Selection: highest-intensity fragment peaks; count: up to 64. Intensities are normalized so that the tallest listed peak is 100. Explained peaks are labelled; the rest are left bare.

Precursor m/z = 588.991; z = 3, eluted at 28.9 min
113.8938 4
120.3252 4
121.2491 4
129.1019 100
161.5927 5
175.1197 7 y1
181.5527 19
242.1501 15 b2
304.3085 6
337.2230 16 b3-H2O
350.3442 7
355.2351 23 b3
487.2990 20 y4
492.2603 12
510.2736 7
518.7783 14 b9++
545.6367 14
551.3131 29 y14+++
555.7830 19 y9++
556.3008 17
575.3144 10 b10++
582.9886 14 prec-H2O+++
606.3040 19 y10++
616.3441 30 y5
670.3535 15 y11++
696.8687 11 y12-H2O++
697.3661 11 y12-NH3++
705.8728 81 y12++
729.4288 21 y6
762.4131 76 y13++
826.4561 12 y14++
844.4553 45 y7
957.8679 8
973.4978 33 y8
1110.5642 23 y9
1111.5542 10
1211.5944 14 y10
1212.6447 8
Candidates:
1. [Acetyl]-AKIAKTHEDIEAQIR (prob. 0.90)
2. AK[Acetyl]IAKTHEDIEAQIR (prob. 0.10)
PTMs: acetylation on the N-terminus
Backbone bonds with an ion: 12 of 14
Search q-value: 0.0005
Protein's organism: Homo sapiens
Residues whose order the peaks leave open: A12-I14

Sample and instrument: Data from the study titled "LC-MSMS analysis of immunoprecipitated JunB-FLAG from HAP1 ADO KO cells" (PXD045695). This one is from Homo sapiens. Sample conditions: strain: HAP1; material: cells; genotype: ADO knockout, transfected with JUNB-FLAG plasmid; health: chronic myelogenous leukemia derived cell line; treatment: non-targeting control siRNA; dose: 25 nM siRNA; medium: IMDM; extract: JUNB-FLAG immunoprecipitation (Flag-Trap), Arg-C digest. Instrument used: Orbitrap Eclipse. Fragmentation used: HCD.